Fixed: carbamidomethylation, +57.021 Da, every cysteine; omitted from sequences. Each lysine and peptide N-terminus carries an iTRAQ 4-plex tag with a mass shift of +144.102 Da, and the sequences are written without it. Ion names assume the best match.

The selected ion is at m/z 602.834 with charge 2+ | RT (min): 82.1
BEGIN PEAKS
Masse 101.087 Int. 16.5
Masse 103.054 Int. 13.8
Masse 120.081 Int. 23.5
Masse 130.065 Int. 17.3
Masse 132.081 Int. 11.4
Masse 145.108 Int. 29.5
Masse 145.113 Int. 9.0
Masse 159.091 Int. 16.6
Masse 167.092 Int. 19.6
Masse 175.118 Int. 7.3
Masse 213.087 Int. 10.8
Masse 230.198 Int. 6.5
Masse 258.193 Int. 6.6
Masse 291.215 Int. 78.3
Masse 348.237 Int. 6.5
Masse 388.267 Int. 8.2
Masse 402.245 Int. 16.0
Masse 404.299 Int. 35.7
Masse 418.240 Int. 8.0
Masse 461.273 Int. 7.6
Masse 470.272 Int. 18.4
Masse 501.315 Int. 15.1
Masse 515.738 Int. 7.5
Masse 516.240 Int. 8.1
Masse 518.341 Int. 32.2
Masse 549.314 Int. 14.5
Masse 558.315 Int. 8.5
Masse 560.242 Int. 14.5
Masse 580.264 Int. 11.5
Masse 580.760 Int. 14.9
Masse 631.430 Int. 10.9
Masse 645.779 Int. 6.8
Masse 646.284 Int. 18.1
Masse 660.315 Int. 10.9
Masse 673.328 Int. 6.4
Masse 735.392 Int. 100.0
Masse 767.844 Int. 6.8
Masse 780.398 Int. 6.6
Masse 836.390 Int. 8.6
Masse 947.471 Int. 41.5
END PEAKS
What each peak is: 120.081 = Imm-F, 145.108 = cleaved tag, 159.091 = Imm-W, 175.118 = y(1)+, 230.198 = a(1)+, 258.193 = b(1)+, 402.245 = y(3)+, 470.272 = b(3)+, 549.314 = y(4)+, 735.392 = y(5)+, 947.471 = y(7)+
Candidate sequences:
#1 IPDWFLNR (confident)
Explained intensity: 39%; Bonds covered: 5 of 7; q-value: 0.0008; Source protein: Small ribosomal subunit protein uS13 (RPS18, P62269); Protein positions: 79-86; Species: Homo sapiens; Observed mass: 1203.653 Da; Residues whose order the peaks leave open: P2-D3, L6-N7

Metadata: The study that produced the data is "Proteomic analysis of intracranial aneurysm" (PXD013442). Species sampled: Homo sapiens. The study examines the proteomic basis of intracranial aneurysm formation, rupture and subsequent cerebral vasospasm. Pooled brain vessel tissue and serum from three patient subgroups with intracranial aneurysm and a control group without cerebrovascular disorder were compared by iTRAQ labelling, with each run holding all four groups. Sample conditions: material: brain vessel tissue; groups in itraq mix: control and three intracranial aneurysm subgroups (pooled). Enzymatic digestion was performed using trypsin. Peptides were fragmented with HCD and the spectra were recorded on LTQ Orbitrap.